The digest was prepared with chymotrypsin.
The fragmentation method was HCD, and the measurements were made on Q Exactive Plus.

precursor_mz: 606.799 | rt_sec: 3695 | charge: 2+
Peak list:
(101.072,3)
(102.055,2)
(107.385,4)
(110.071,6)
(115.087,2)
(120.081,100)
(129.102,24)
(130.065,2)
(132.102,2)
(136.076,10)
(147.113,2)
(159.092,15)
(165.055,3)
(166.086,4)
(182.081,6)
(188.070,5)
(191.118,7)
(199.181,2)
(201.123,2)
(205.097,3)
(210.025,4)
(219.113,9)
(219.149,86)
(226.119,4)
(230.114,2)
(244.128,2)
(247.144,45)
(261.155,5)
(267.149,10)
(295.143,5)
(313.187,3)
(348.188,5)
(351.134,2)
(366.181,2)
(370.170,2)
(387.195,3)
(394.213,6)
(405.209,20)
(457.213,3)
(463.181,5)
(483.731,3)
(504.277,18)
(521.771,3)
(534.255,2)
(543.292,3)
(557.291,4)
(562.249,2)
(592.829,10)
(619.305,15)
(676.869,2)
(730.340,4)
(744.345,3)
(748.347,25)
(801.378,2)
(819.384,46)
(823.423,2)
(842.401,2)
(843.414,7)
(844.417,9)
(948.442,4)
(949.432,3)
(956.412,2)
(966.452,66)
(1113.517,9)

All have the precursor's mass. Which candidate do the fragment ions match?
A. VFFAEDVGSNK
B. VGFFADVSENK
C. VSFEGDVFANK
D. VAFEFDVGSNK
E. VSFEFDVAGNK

A, i.e. VFFAEDVGSNK.

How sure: confident
Identified fragments: 147.113: y1, 261.155: y2, 348.188: y3, 405.209: y4, 504.277: y5, 619.305: y6, 748.347: y7, 819.384: y8, 966.452: y9, 483.731: y9^2, 1113.517: y10, 247.144: b2, 394.213: b3, 129.102: y1-H2O, 244.128: y2-NH3, 387.195: y4-H2O, 730.340: y7-H2O, 801.378: y8-H2O, 948.442: y9-H2O, 949.432: y9-NH3, 219.149: a2, 191.118: internal-FA-CO, 219.113: internal-FA, 267.149: internal-FF-CO, 295.143: internal-FF, 366.181: internal-FFA, 463.181: internal-FAED, 102.055: imm E, 120.081: imm F